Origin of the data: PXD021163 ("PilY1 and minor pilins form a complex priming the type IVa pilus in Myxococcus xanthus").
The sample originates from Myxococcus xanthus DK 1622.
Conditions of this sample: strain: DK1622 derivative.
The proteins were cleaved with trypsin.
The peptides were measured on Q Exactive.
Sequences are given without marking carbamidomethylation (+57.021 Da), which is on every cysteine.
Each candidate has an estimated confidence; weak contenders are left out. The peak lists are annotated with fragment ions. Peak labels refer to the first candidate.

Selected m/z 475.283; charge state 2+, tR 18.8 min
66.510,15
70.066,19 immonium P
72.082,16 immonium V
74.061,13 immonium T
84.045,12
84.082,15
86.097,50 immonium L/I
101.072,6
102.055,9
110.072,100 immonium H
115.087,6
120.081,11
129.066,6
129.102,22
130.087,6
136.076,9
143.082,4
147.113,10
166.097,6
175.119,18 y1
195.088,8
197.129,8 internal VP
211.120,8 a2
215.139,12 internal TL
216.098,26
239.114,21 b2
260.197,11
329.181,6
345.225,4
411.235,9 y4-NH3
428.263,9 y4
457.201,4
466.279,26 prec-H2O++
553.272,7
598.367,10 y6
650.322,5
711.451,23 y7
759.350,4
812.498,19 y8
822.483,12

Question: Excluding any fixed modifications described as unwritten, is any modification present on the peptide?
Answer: No, none to report.

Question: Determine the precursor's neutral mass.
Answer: The calculation (m/z − 1.00728) × 2 returns 948.551 Da.

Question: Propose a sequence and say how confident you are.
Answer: HTLAVPGVR [0.99]

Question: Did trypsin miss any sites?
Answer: The peptide contains none.

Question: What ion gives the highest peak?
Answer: The peak at m/z 110.072 is immonium H: the immonium ion of histidine.

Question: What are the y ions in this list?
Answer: y1, y4, y6, y7 and y8.